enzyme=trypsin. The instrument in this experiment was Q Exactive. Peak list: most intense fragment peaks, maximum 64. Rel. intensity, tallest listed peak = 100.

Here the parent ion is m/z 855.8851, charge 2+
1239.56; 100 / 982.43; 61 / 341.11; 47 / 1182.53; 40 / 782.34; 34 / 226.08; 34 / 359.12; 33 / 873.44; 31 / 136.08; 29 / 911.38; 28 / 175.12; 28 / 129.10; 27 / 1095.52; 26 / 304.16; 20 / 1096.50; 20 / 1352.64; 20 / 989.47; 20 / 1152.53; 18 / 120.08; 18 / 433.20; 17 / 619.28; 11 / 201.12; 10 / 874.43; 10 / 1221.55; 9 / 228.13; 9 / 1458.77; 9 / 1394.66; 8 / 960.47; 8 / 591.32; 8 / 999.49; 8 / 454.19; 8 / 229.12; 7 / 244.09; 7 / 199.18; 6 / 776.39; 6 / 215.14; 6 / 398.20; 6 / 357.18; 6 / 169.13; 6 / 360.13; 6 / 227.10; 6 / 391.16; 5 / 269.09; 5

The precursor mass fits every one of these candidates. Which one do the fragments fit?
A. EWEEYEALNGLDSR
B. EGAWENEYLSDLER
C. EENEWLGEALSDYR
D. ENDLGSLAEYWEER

Choose D, ENDLGSLAEYWEER.

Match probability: 99%
Assignments: y10 1239.56; y7 982.43; b3-H2O 341.11; y9 1182.53; y5 782.34; b2-H2O 226.08; b3 359.12; Imm-Y 136.08; y6 911.38; y1 175.12; y8 1095.52; y2 304.16; y11 1352.64; y3 433.20; y4 619.28; int(SL) 201.12; y10-H2O 1221.55; b4-H2O 454.19; int(DL) 229.12; b2 244.09